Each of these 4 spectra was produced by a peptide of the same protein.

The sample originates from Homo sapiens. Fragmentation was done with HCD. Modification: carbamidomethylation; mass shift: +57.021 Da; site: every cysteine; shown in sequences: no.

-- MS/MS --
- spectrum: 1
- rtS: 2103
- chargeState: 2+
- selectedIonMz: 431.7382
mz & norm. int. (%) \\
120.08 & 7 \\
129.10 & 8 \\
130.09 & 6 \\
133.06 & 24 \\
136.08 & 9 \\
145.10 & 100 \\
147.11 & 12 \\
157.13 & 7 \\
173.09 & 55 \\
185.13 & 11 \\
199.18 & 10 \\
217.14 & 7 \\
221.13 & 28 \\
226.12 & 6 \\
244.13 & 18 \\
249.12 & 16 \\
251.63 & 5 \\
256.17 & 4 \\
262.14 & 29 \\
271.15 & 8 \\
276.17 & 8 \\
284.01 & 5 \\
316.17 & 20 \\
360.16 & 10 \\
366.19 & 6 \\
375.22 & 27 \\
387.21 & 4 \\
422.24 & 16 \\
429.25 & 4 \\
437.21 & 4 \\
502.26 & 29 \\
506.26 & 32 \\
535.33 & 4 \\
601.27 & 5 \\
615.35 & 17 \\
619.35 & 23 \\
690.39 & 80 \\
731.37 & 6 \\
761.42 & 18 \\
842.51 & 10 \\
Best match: TAALMLDK
Confidence in the match: 0.99
Peak assignments:
ion	m/z
y1	147.11
y2	262.14
y3	375.22
y4	506.26
y5	619.35
y6	690.39
y7	761.42
b2	173.09
b3	244.13
y1-H2O	129.10
y1-NH3	130.09
b3-H2O	226.12
a2	145.10
int AL-CO	157.13
int AL	185.13
int AAL	256.17
int ALM	316.17
int MLD	360.16
int AALM	387.21
int ALML	429.25

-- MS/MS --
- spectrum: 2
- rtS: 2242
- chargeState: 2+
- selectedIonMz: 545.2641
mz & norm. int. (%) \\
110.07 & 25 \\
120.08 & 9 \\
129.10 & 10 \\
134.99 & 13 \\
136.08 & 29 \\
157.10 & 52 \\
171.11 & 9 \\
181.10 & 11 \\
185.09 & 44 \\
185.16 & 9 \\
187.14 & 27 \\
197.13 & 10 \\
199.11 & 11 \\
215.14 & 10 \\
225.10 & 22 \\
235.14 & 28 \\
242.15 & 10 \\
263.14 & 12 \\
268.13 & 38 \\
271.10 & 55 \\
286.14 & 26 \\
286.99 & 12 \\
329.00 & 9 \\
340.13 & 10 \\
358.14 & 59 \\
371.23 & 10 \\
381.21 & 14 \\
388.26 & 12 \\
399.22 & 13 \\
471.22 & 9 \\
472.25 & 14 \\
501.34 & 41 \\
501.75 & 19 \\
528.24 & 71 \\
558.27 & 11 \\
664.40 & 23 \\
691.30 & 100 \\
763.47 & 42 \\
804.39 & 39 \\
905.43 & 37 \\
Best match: SPTLYGISHD
Confidence in the match: 0.99
Peak assignments:
ion	m/z
y2	271.10
y3	358.14
y4	471.22
y5	528.24
y6	691.30
y7	804.39
y8	905.43
y9++	501.75
b2	185.09
b3	286.14
b4	399.22
y3-H2O	340.13
b3-H2O	268.13
b4-H2O	381.21
a2	157.10
a4	371.23
int GI	171.11
int PT-H2O	181.10
int TL-CO	187.14
int TL-H2O	197.13
int PT	199.11
int TL	215.14
int SH	225.10
immonium H	110.07
immonium Y	136.08

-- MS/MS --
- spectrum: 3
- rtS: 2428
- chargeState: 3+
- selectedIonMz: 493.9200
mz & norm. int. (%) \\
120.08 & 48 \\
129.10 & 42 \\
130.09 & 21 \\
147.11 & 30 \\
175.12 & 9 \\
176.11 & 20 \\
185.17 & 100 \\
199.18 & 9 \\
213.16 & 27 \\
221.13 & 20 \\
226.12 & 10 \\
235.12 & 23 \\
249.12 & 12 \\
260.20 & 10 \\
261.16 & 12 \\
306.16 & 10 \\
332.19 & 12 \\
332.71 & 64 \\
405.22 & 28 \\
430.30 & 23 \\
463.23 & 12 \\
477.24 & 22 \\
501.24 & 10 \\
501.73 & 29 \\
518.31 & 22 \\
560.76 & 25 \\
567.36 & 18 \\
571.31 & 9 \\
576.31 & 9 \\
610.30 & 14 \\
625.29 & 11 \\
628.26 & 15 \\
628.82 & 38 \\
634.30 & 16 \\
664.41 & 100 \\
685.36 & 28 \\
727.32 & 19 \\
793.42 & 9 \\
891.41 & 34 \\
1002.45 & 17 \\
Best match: LVFTQGSHFMANK
Confidence in the match: 0.99
Peak assignments:
ion	m/z
y1	147.11
y2	261.16
y3	332.19
y4	463.23
y5	610.30
y8	891.41
y10++	560.76
y11++	634.30
b2	213.16
y1-H2O	129.10
y1-NH3	130.09
y9-NH3	1002.45
y9-H2O++	501.24
y9-NH3++	501.73
y11-H2O++	625.29
a2	185.17
int FT-CO	221.13
int FT	249.12
immonium F	120.08

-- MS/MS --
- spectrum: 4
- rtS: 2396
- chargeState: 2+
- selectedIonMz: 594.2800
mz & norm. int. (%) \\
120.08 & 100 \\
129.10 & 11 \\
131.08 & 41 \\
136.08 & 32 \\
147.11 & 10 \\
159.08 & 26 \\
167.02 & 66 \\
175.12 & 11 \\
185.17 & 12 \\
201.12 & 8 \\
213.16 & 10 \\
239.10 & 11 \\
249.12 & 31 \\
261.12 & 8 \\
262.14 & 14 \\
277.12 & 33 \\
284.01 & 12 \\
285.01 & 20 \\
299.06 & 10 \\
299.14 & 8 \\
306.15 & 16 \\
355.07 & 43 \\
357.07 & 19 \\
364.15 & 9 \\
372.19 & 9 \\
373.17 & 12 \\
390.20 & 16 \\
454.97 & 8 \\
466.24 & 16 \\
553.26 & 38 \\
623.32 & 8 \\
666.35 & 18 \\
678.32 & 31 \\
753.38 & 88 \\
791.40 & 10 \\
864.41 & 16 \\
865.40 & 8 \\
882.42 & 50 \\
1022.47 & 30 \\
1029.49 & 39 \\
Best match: SAFESLYQDK
Confidence in the match: 0.99
Peak assignments:
ion	m/z
y1	147.11
y2	262.14
y3	390.20
y4	553.26
y5	666.35
y6	753.38
y7	882.42
y8	1029.49
b2	159.08
b3	306.15
y1-H2O	129.10
y3-H2O	372.19
y3-NH3	373.17
y7-H2O	864.41
y7-NH3	865.40
a2	131.08
int SL	201.12
int FE-CO	249.12
int FE	277.12
int FES	364.15
immonium F	120.08
immonium Y	136.08

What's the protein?
U5 small nuclear ribonucleoprotein 200 kDa helicase (SNRNP200, O75643).